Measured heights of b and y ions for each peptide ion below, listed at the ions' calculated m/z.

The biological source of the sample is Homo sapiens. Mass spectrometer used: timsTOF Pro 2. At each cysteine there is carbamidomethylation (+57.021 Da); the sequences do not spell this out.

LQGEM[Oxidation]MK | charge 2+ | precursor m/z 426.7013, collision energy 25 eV
242.150 5 b2
278.153 10 y2
425.189 3 y3
428.214 9 b4
554.231 3 y4
575.249 14 b5
611.253 100 y5
706.290 9 b6
739.311 19 y6

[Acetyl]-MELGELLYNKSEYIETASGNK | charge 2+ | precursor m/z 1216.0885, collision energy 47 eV
602.249 100 b5
706.337 28 y7
715.333 61 b6
819.421 43 y8
828.417 30 b7
991.480 45 b8
1198.559 50 y11
1440.697 22 y13

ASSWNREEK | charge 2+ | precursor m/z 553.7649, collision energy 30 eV
276.155 73 y2
546.231 52 b5
561.299 36 y4
675.342 100 y5
702.332 31 b6
831.374 33 b7
861.421 36 y6
948.453 30 y7
960.417 32 b8
1035.485 19 y8

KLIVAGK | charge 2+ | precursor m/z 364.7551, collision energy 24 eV
242.186 35 b2
275.171 81 y3
454.339 40 b4
487.324 93 y5
582.397 19 b6
600.408 100 y6